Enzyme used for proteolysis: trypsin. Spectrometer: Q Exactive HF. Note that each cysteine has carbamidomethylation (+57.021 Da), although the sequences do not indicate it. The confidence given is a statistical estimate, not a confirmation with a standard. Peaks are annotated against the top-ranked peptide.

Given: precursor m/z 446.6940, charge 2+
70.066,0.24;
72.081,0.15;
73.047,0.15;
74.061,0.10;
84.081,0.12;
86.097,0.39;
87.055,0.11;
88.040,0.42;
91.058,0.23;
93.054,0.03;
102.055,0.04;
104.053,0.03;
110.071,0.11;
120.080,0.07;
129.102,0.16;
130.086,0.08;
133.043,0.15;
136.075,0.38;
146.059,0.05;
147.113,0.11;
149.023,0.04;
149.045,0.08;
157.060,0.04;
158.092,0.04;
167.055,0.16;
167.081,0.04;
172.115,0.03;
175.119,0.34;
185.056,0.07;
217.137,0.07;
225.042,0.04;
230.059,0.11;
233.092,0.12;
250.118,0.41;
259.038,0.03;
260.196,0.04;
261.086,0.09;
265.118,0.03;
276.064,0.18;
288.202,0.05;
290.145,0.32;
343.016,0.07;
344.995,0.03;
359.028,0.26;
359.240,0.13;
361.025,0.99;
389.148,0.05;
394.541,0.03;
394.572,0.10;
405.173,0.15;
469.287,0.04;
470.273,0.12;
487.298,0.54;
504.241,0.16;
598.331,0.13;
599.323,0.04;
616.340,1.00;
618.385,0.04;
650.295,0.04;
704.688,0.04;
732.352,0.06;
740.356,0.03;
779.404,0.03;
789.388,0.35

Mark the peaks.
175.119 [y1 +R], 290.145 [y2 +D], 405.173 [y3 +D], 504.241 [y4 +V], 732.352 [y6 +DL], 276.064 [b2 +CD], 389.148 [b3 +L], 158.092 [y1-NH3], 133.043 [a1], 72.081 [imm(V)], 86.097 [imm(L/I)], 88.040 [imm(D)]

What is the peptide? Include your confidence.
CDLVDDR
Certainty: confident
Probable second peptide in the scan: NYEQALR [z=2] - 288.202 [y2], 359.240 [y3], 487.298 [y4], 616.340 [y5], 779.404 [y6]